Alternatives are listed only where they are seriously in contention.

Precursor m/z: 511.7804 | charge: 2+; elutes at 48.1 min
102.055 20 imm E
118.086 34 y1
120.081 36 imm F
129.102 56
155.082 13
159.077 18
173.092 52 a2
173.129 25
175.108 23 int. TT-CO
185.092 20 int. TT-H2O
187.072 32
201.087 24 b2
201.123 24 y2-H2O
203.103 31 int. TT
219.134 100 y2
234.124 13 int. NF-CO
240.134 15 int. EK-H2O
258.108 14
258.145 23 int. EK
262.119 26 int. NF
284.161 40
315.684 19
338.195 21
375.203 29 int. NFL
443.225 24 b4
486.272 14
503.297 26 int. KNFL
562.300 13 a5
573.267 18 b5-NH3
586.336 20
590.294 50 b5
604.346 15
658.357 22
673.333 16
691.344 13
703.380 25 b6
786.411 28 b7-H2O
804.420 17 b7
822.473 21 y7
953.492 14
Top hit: AEKNFLTTV (near certain)
Mods: none; Molecular formula: C46H75N11O15; Precursor mass error: +1.8 ppm; Backbone bonds with an ion: 6 of 8; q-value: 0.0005; Organism: Homo sapiens; Measured neutral mass: 1021.546 Da

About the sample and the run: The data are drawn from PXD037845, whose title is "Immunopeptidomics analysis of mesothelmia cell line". Biological source: Homo sapiens. Was there a digestion step? No, the peptides were measured without protease treatment. What were the spectra measured on? Orbitrap Fusion.